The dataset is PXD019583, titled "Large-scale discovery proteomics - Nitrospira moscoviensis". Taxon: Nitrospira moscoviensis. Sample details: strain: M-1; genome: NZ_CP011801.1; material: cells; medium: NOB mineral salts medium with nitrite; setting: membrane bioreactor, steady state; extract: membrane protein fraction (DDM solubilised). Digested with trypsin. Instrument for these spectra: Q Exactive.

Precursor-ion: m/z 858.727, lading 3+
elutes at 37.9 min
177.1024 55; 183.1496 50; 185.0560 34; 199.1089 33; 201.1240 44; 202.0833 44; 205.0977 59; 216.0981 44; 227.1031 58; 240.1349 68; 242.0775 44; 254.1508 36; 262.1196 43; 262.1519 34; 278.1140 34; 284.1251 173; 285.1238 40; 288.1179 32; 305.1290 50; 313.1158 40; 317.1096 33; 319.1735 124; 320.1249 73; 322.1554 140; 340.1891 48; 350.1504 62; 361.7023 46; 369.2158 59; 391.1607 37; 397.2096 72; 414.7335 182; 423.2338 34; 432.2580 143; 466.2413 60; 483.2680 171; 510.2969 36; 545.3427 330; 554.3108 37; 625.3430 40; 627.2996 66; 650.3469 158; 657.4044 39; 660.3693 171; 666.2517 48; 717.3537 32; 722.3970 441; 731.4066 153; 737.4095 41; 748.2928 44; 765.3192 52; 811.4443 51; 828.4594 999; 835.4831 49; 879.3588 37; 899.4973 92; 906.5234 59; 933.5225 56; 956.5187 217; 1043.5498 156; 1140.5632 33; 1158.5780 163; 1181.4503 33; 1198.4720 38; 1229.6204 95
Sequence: WYNSDVNFDGFADSGAPADILGSR (secure)
Mods: none | Elemental formula: C114H160N30O39 | Calculated monoisotopic mass: 2573.1459 Da | Share of listed intensity explained: 68% | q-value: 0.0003 | Protein: Putative Vitamin B12 transporter BtuB (NITMOv2_1830, A0A0K2GBC1) | Protein's organism: Nitrospira moscoviensis
Fragment annotation: y2 at 262.15; y3 at 319.17; y4 at 432.26; y5 at 545.34; y6 at 660.37; y7 at 731.41; y8 at 828.46; y8^2 at 414.73; y9 at 899.50; y10 at 956.52; y11 at 1043.55; y12 at 1158.58; y13 at 1229.62; y15^2 at 717.35; b2 at 350.15; b5 at 666.25; b6 at 765.32; b7 at 879.36; y12-18 at 1140.56; b6-17 at 748.29; b10-17 at 1181.45; a2 at 322.16; GF-28 internal at 177.10; NS internal at 202.08; GF internal at 205.10; SGA internal at 216.10; APA internal at 240.13; NF internal at 262.12; YN internal at 278.11; PAD internal at 284.13; NSD internal at 317.11; FDG internal at 320.12; DGFA internal at 391.16; PADI internal at 397.21; PADIL internal at 510.30